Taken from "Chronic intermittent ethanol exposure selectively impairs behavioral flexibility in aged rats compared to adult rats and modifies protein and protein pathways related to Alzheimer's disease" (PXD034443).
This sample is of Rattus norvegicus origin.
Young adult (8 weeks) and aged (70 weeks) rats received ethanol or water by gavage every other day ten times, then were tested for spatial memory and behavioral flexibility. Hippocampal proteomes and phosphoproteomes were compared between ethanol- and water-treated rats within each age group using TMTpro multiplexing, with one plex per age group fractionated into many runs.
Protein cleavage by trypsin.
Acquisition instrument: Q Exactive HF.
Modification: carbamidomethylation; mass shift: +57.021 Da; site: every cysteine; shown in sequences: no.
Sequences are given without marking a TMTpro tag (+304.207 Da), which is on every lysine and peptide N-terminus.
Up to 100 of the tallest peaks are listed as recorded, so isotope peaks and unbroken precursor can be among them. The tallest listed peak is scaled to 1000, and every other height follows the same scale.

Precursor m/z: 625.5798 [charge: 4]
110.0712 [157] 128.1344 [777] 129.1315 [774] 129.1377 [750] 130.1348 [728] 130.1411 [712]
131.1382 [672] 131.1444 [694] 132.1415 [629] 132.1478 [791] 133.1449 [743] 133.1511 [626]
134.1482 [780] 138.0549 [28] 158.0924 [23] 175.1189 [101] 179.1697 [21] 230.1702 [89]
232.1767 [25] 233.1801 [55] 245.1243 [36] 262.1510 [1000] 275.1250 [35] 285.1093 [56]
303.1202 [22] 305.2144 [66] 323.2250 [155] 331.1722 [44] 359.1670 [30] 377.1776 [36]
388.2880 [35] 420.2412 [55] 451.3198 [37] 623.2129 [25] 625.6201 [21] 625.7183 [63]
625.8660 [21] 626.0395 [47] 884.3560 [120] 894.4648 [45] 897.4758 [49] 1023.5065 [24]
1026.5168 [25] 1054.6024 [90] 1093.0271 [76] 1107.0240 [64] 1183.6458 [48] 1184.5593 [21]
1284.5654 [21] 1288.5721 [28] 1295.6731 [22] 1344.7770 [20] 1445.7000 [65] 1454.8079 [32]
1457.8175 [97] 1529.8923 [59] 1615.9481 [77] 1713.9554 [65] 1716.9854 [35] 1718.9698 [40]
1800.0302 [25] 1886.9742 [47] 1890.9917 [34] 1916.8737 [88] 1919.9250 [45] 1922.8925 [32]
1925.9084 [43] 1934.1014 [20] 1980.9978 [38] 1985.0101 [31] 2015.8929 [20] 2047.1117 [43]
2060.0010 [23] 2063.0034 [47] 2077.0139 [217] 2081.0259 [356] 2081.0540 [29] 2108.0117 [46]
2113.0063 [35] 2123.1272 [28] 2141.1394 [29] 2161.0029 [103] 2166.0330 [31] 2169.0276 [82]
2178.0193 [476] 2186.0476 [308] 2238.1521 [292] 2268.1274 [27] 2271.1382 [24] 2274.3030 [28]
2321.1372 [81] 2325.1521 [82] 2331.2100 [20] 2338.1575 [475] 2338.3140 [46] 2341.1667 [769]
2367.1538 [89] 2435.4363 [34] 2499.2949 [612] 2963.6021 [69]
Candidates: {"DKSDEKPSYCN(deam)SR": "99%"}
Elemental formula: C87[13C]21H174N22[15N]6O36S
Monoisotopic mass: 2498.2893 Da
Explained intensity: 67%
Cleavages seen: 8 of 12
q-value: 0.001
From protein: Prolow-density lipoprotein receptor-related protein 1 (Lrp1, G3V928)
Neutral mass: 2498.290 Da
Fragment annotation: 262.1510: y2, 132.1478: tag reporter, 134.1482: tag reporter, 128.1344: tag reporter, 129.1315: tag reporter, 129.1377: tag reporter, 133.1449: tag reporter, 130.1348: tag reporter, 130.1411: tag reporter, 131.1444: tag reporter, 131.1382: tag reporter, 132.1415: tag reporter, 133.1511: tag reporter, 2499.2949: precursor, 2238.1521: b11, 884.3560: y7, 175.1189: y1, 1054.6024: b4, 1615.9481: b6, 305.2144: intact tag, 1445.7000: y9, 420.2412: b1, 1183.6458: b5, 377.1776: y3, 245.1243: y2-NH3, 359.1670: y3-H2O, 2123.1272: b10, 623.2129: int(PSYCN(deam)), 1800.0302: b8, 158.0924: y1-NH3